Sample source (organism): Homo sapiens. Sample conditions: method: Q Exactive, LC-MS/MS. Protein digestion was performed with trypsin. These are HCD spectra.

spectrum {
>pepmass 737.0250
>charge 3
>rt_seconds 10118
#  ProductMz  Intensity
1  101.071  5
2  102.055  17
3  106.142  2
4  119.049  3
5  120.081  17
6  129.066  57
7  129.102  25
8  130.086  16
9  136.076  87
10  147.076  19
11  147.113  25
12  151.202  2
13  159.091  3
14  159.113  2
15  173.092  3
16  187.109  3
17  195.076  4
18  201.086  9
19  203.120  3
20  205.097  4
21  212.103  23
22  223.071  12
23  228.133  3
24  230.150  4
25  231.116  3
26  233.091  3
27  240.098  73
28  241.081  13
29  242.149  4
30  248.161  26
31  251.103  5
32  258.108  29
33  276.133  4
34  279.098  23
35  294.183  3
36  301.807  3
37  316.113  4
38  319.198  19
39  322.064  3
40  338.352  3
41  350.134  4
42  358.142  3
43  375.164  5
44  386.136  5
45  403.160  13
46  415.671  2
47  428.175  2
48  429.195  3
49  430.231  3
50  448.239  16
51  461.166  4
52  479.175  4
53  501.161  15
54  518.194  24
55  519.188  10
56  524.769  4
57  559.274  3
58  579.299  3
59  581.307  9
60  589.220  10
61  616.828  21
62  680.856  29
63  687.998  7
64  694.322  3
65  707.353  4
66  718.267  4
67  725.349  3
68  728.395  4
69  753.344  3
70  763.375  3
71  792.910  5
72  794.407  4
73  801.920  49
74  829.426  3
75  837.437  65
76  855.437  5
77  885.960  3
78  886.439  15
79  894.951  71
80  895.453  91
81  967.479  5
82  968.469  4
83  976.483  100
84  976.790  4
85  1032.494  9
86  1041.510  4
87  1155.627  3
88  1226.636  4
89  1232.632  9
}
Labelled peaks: 147.113 -> y1; 248.161 -> y2; 319.198 -> y3; 448.239 -> y4; 763.375 -> y7; 524.769 -> y9^2; 581.307 -> y10^2; 616.828 -> y11^2; 680.856 -> y12^2; 801.920 -> y14^2; 837.437 -> y15^2; 894.951 -> y16^2; 976.483 -> y17^2; 258.108 -> b2; 129.102 -> y1-18; 130.086 -> y1-17; 230.150 -> y2-18; 430.231 -> y4-18; 559.274 -> y5-18; 728.395 -> y13-18^2; 792.910 -> y14-18^2; 886.439 -> y16-17^2; 967.479 -> y17-18^2; 240.098 -> b2-18; 241.081 -> b2-17; 403.160 -> b3-18; 589.220 -> b5-18; 718.267 -> b6-18; 102.055 -> a1; 159.113 -> internal SV-28; 173.092 -> internal AT; 187.109 -> internal SV; 201.086 -> internal AE; 242.149 -> internal LQ; 251.103 -> internal YD-28; 279.098 -> internal YD; 316.113 -> internal DAE; 350.134 -> internal YDA; 429.195 -> internal DAEL; 479.175 -> internal YDAE; 101.071 -> imm. Q; 136.076 -> imm. Y; 895.453 -> y16^2+i
Likeliest peptide: EQYDAELQALRESVEEATK, probability 0.99
Modified residues: none
Chemical formula: C93H149N25O37
Calculated monoisotopic mass: 2208.0546 Da
Organism: Homo sapiens
Observed mass: 2208.053 Da